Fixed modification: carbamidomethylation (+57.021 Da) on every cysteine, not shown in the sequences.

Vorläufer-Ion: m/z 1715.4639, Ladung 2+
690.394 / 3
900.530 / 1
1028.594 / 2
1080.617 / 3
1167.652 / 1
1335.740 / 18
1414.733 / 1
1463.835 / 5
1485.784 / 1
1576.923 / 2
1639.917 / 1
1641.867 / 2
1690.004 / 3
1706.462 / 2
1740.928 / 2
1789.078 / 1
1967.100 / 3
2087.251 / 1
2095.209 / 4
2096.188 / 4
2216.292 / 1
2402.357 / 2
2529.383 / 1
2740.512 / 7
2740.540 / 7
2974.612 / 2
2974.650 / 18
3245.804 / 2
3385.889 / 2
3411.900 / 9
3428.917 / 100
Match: IAGTIPHPIQGEEAAGVVLLKPASPGTGVIAGGPVR
Certainty: 90%
Theoretical neutral mass: 3428.9144 Da
Precursor error: -0.3 ppm
Matched intensity: 40%
Bonds covered: 16 of 35
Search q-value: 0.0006
Protein's organism: Streptomyces rimosus
Peak identities: y12+ at 1080.62; y13+ at 1167.65; y15+ at 1335.74; y16+ at 1463.84; y17+ at 1576.92; y18+ at 1690.00; y19+ at 1789.08; y23+ at 2087.25; y24+ at 2216.29; y26+ at 2402.36; y29+ at 2740.54; y31+ at 2974.65; y34+ at 3245.80; b7+ at 690.39; b9+ at 900.53; b10+ at 1028.59; b14+ at 1414.73; b15+ at 1485.78; b17+ at 1641.87; b18+ at 1740.93; b20+ at 1967.10; b21+ at 2095.21; prec-H2O++ at 1706.46

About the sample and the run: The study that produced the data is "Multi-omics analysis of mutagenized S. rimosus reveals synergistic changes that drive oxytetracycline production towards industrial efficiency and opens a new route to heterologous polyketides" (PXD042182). Species: Streptomyces rimosus subsp. rimosus. Experimental condition: material: cells. Enzyme used for proteolysis: trypsin. The mass spectrometer used for acquisition was Q Exactive HF. Where isotope peaks gave a fragment's charge, it was converted to its singly charged m/z.